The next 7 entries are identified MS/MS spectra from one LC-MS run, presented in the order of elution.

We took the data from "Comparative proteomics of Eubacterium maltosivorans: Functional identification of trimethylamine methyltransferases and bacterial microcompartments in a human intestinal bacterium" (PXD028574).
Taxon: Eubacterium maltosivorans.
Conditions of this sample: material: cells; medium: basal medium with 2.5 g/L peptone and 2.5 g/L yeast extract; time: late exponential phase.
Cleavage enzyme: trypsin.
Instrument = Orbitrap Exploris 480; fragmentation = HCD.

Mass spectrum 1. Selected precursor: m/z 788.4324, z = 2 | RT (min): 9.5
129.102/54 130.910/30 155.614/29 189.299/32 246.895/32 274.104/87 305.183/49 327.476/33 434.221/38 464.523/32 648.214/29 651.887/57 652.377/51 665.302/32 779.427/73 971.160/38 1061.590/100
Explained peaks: [(305.183, "y3"), (434.221, "y4"), (1061.590, "y10"), (651.887, "y12++"), (274.104, "b3"), (129.102, "y1-H2O"), (779.427, "prec-H2O++")]
Assignment: TGDLKEGKVTLETGK (90%)
Formula: C67H118N18O25
Protein match: Pyruvate kinase (pyk, A0A4P9C721)
Measured neutral mass: 1574.850 Da
Order not fixed by the main ion series: T1-D3, L4-K5, E6-L11, T13-K15

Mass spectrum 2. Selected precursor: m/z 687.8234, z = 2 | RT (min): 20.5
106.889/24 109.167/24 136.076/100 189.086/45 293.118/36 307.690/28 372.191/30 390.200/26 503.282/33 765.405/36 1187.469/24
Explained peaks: [(390.200, "y3"), (503.282, "y4"), (765.405, "y6"), (189.086, "b2"), (372.191, "y3-H2O"), (136.076, "immonium Y")]
Assignment: STYEEYVIENK (90%)
Formula: C61H91N13O23
Protein match: Trimethylamine methyltransferase (CPZ25_018055, A0A4V1GMF8)
Measured neutral mass: 1373.632 Da
Order not fixed by the main ion series: S1-T2, Y3-E5, Y6-V7, E9-K11

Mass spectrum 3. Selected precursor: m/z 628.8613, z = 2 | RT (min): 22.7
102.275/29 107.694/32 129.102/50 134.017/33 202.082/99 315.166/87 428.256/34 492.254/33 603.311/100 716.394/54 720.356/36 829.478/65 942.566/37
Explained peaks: [(603.311, "y7"), (716.394, "y8"), (829.478, "y9"), (942.566, "y10"), (202.082, "b2"), (315.166, "b3"), (129.102, "y1-H2O")]
Assignment: SNIILIGPTGSGK (90%)
Formula: C55H97N15O18
Protein match: ATP-dependent Clp protease ATP-binding subunit ClpX (clpX, A0A4P9CCG0)
Measured neutral mass: 1255.708 Da
Order not fixed by the main ion series: S1-N2, G7-K13

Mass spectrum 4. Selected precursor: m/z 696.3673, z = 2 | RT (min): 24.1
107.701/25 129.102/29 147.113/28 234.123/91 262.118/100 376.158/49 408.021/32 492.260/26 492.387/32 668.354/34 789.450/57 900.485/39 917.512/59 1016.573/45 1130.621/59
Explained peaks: [(147.113, "y1"), (789.450, "y7"), (917.512, "y8"), (1016.573, "y9"), (1130.621, "y10"), (262.118, "b2"), (376.158, "b3"), (129.102, "y1-H2O"), (900.485, "y8-NH3"), (234.123, "a2")]
Assignment: NFNVQTLNNISK (90%)
Formula: C60H98N18O20
Protein match: D-3-phosphoglycerate dehydrogenase (CPZ25_016590, A0A4P9CDB3)
Measured neutral mass: 1390.720 Da
Order not fixed by the main ion series: N1-F2, T6-S11

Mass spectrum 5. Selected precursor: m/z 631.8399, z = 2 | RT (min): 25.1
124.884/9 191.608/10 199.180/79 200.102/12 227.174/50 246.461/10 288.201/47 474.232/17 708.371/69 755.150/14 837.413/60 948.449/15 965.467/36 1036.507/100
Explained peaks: [(288.201, "y2"), (708.371, "y6"), (837.413, "y7"), (965.467, "y8"), (1036.507, "y9"), (227.174, "b2"), (948.449, "y8-NH3"), (474.232, "y8-H2O++"), (199.180, "a2"), (200.102, "internal AQ")]
Assignment: LLAQEGFTDLR (99%)
Formula: C56H91N15O18
Protein match: Rhodanese-like domain-containing protein (CPZ25_010295, A0A4P9C851)
Measured neutral mass: 1261.665 Da
Order not fixed by the main ion series: G6-D9, L10-R11

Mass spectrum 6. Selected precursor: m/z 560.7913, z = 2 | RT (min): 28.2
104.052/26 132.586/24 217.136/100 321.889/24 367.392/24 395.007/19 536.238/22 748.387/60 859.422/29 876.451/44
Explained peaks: [(536.238, "y4"), (748.387, "y6"), (876.451, "y7"), (859.422, "y7-NH3"), (217.136, "a2"), (104.052, "immonium M")]
Assignment: MLQVLEEMK (90%)
Formula: C48H85N11O15S2
Protein match: Aspartate-semialdehyde dehydrogenase (asd, A0A4P9CCV5)
Measured neutral mass: 1119.568 Da
Order not fixed by the main ion series: M1-L2, V4-L5, E6-K9

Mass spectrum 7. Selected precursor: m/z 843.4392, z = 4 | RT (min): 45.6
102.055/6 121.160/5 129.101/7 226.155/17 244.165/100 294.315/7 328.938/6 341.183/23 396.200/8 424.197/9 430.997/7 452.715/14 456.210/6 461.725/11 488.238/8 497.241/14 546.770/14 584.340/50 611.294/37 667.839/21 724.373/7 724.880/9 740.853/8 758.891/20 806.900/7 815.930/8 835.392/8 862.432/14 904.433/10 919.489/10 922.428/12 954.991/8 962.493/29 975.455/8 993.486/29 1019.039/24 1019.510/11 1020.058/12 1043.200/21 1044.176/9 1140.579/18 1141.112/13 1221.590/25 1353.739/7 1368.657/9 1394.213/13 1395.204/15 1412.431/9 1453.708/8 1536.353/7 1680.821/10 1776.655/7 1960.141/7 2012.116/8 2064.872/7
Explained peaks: [(244.165, "y2"), (584.340, "y5"), (862.432, "y14++"), (962.493, "y16++"), (1019.039, "y17++"), (424.197, "b5"), (835.392, "b10"), (922.428, "b11"), (461.725, "b11++"), (993.486, "b12"), (497.241, "b12++"), (546.770, "b13++"), (1221.590, "b14"), (611.294, "b14++"), (667.839, "b15++"), (724.373, "b16++"), (1394.213, "b27++"), (1043.200, "b30+++"), (129.101, "y1-H2O"), (226.155, "y2-H2O"), (341.183, "y3-H2O"), (904.433, "b11-H2O"), (452.715, "b11-H2O++"), (975.455, "b12-H2O"), (488.238, "b12-H2O++"), (758.891, "b17-H2O++"), (396.200, "a5"), (456.210, "internal DPKD"), (102.055, "immonium E"), (724.880, "b16++ 13C")]
Assignment: AASGHPGGSLSAVEILSLLYFEKMNVDPKDPK (90%)
Formula: C151H240N38O47S
Protein match: Transketolase (CPZ25_010845, A0A4P9C8J2)
Measured neutral mass: 3369.728 Da
Order not fixed by the main ion series: A1-H5, P6-L10, S17-L18, L19-D27, P28-D30, P31-K32